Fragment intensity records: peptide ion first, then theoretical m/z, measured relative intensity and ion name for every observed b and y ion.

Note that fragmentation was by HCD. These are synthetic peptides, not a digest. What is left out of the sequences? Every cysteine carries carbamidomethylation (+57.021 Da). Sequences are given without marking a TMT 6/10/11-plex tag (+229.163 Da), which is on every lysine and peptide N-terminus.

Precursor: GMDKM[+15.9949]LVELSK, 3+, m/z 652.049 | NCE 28
376.28(31) [y(1)] 418.23(8) [b(2)] 445.76(11) [b(4)^2+] 463.31(47) [y(2)] 519.28(18) [b(5)^2+]
533.26(82) [b(3)] 575.82(56) [b(6)^2+] 625.36(99) [b(7)^2+] 689.88(72) [b(8)^2+] 705.43(79) [y(4)]
711.44(100) [y(8)^2+] 746.42(29) [b(9)^2+] 789.94(13) [b(10)^2+] 804.50(31) [y(5)] 890.52(19) [b(4)]
917.59(11) [y(6)]

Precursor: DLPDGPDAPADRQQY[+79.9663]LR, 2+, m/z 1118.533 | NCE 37
175.12(19) [y(1)] 288.20(3) [y(2)] 345.20(88) [b(1)] 458.28(63) [b(2)] 531.23(4) [y(3)]
555.33(5) [b(3)] 613.79(7) [y(9)^2+] 649.31(37) [y(10)^2+] 659.29(3) [y(4)] 670.36(100) [b(4)]
727.38(9) [b(5)] 783.86(47) [y(13)^2+] 787.35(3) [y(5)] 889.90(8) [y(15)^2+] 939.46(48) [b(7)]
943.45(25) [y(6)] 946.44(11) [y(16)^2+] 1010.50(10) [b(8)] 1226.57(5) [y(9)] 1293.62(7) [b(11)]
1297.60(23) [y(10)] 1566.71(8) [y(13)]

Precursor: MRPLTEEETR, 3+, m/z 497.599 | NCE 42
175.12(56) [y(1)] 259.16(9) [b(2)^2+] 276.17(100) [y(2)] 307.69(2) [b(3)^2+] 361.21(24) [b(1)]
364.23(3) [b(4)^2+] 405.21(18) [y(3)] 414.75(5) [b(5)^2+] 479.27(28) [b(6)^2+] 487.74(1) [y(8)^2+]
517.31(3) [b(2)] 534.25(27) [y(4)] 543.79(37) [b(7)^2+] 565.79(2) [y(9)^2+] 608.32(22) [b(8)^2+]
614.36(1) [b(3)] 658.84(8) [b(9)^2+] 663.29(26) [y(5)] 764.34(41) [y(6)] 877.43(9) [y(7)]
957.54(4) [b(6)] 974.48(28) [y(8)] 1086.58(4) [b(7)]

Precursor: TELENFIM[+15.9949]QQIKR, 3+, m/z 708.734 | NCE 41
175.12(45) [y(1)] 266.69(3) [y(2)^2+] 323.23(3) [y(3)^2+] 331.22(24) [b(1)] 387.26(6) [y(4)^2+]
451.29(16) [y(5)^2+] 460.26(56) [b(2)] 524.81(2) [y(6)^2+] 532.38(8) [y(2)] 573.34(39) [b(3)]
581.35(2) [y(7)^2+] 645.46(6) [y(3)] 702.39(63) [b(4)] 711.91(1) [y(9)^2+] 773.52(7) [y(4)]
816.43(100) [b(5)] 897.49(2) [y(12)^2+] 901.58(10) [y(5)] 963.50(53) [b(6)] 975.54(1) [b(12)^2+]
1076.58(15) [b(7)]

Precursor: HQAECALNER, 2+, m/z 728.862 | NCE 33
175.12(72) [y(1)] 304.16(10) [y(2)] 367.23(100) [b(1)] 418.20(20) [y(3)] 428.20(27) [b(5)^2+]
463.72(27) [b(6)^2+] 495.29(56) [b(2)] 531.29(10) [y(4)] 566.32(23) [b(3)] 602.33(8) [y(5)]
641.81(16) [b(9)^2+] 695.37(43) [b(4)] 762.36(36) [y(6)] 855.40(17) [b(5)] 891.40(24) [y(7)]
926.44(36) [b(6)] 962.44(56) [y(8)] 1039.52(30) [b(7)] 1090.49(74) [y(9)] 1153.56(12) [b(8)]
1282.60(29) [b(9)]

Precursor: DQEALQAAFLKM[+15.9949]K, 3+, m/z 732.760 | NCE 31
345.20(100) [b(1)] 376.28(83) [y(1)] 440.79(14) [y(3)^2+] 473.26(22) [b(2)] 497.33(20) [y(4)^2+]
523.31(43) [y(2)] 570.86(35) [y(5)^2+] 602.30(71) [b(3)] 606.38(13) [y(6)^2+] 641.90(14) [y(7)^2+]
673.34(91) [b(4)] 762.47(12) [y(9)^2+] 786.42(74) [b(5)] 797.99(14) [y(10)^2+] 837.48(48) [b(11)^2+]
880.57(36) [y(3)] 911.00(25) [b(12)^2+] 914.48(44) [b(6)] 926.54(15) [y(12)^2+] 993.65(20) [y(4)]
1056.55(44) [b(8)] 1140.72(14) [y(5)] 1203.62(27) [b(9)] 1316.70(12) [b(10)]

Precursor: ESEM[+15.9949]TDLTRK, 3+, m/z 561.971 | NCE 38
266.69(4) [y(2)^2+] 317.22(3) [y(3)^2+] 359.21(8) [b(1)] 373.76(100) [y(4)^2+] 376.28(15) [y(1)]
431.27(22) [y(5)^2+] 446.24(4) [b(2)] 481.80(5) [y(6)^2+] 555.31(2) [y(7)^2+] 575.29(13) [b(3)]
663.35(2) [y(9)^2+] 722.32(2) [b(4)] 938.40(4) [b(6)]

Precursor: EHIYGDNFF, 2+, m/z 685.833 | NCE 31
166.09(6) [y(1)] 313.15(13) [y(2)] 359.21(11) [b(1)] 386.71(16) [b(4)^2+] 415.22(10) [b(5)^2+]
472.74(74) [b(6)^2+] 496.27(84) [b(2)] 529.76(100) [b(7)^2+] 603.29(28) [b(8)^2+] 609.36(93) [b(3)]
762.31(2) [y(6)] 772.42(38) [b(4)] 829.44(10) [b(5)] 944.47(32) [b(6)] 1058.51(38) [b(7)]
1205.58(2) [b(8)]

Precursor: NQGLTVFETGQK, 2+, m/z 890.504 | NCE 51
344.21(100) [b(1)] 376.28(23) [y(1)] 472.27(63) [b(2)] 504.33(4) [y(2)] 529.29(90) [b(3)]
561.36(7) [y(3)] 626.36(1) [y(9)^2+] 642.38(37) [b(4)] 662.40(5) [y(4)] 743.42(19) [b(5)]
791.45(2) [y(5)] 842.49(2) [b(6)] 938.51(1) [y(6)]

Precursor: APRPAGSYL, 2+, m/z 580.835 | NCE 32
132.10(16) [y(1)] 295.17(49) [y(2)] 301.21(100) [b(1)] 361.73(7) [b(5)^2+] 390.24(12) [b(6)^2+]
433.76(33) [b(7)^2+] 515.29(72) [b(8)^2+] 554.36(23) [b(3)] 607.31(36) [y(6)] 860.46(84) [y(8)]
866.50(10) [b(7)] 1029.57(5) [b(8)]

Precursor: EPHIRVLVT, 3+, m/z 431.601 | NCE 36
110.07(12) [immonium H] 120.07(27) [y(1)] 219.13(2) [y(2)] 297.17(10) [b(3)^2+] 332.22(2) [y(3)]
353.71(3) [b(4)^2+] 359.21(53) [b(1)] 419.27(1) [y(7)^2+] 431.76(100) [b(5)^2+] 456.27(12) [b(2)]
467.80(17) [y(8)^2+] 481.29(50) [b(6)^2+] 537.83(39) [b(7)^2+] 587.39(6) [y(5)] 593.32(16) [b(3)]
700.47(11) [y(6)] 706.41(5) [b(4)] 837.53(2) [y(7)] 934.58(1) [y(8)]